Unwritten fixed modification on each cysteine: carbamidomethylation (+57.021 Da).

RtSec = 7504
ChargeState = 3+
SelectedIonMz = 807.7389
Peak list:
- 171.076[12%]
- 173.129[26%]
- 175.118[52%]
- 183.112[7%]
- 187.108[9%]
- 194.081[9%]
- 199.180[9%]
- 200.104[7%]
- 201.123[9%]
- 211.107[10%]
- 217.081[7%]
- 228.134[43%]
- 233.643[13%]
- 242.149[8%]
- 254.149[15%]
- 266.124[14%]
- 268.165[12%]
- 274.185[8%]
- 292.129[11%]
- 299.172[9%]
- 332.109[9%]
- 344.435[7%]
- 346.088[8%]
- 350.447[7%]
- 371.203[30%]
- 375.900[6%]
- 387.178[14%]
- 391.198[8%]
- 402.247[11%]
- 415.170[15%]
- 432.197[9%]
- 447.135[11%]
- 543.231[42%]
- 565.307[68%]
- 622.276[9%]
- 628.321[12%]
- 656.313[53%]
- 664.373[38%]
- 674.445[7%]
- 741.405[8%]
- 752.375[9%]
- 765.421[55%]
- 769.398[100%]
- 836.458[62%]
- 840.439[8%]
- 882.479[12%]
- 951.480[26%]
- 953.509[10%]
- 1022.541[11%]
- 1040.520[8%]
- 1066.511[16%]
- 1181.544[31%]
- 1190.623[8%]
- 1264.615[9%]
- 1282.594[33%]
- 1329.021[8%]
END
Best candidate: GGYHQLIIASVTDDDATVYQVR (confidence 99%)
Mods: none
Matched intensity: 80%
Bond coverage: 17 of 21
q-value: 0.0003
Neutral mass: 2420.195 Da
Interpreted peaks: 173.129 -> internal VT-CO | 175.118 -> y1 | 183.112 -> internal VT-H2O | 187.108 -> internal SV | 201.123 -> internal VT | 217.081 -> internal TD | 228.134 -> internal QV | 242.149 -> internal QL | 266.124 -> internal HQ | 274.185 -> y2 | 292.129 -> internal YQ | 332.109 -> internal TDD | 346.088 -> internal DDD | 387.178 -> a4 | 391.198 -> internal VYQ | 402.247 -> y3 | 415.170 -> b4 | 447.135 -> internal TDDD | 543.231 -> b5 | 565.307 -> y4 | 628.321 -> a6 | 656.313 -> b6 | 664.373 -> y5 | 741.405 -> a7 | 752.375 -> b7-NH3 | 765.421 -> y6 | 769.398 -> b7 | 836.458 -> y7 | 882.479 -> b8 | 951.480 -> y8 | 953.509 -> b9 | 1022.541 -> b10-H2O | 1066.511 -> y9 | 1181.544 -> y10 | 1282.594 -> y11

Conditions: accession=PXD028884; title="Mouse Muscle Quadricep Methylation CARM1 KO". Source organism: Mus musculus. Conditions of this sample: material: quadriceps muscle; genotype: CARM1 muscle knockout; extract: monomethyl arginine immunoaffinity enrichment. Peptides were generated by digestion with trypsin. Instrument: Q Exactive HF (fragmentation by HCD).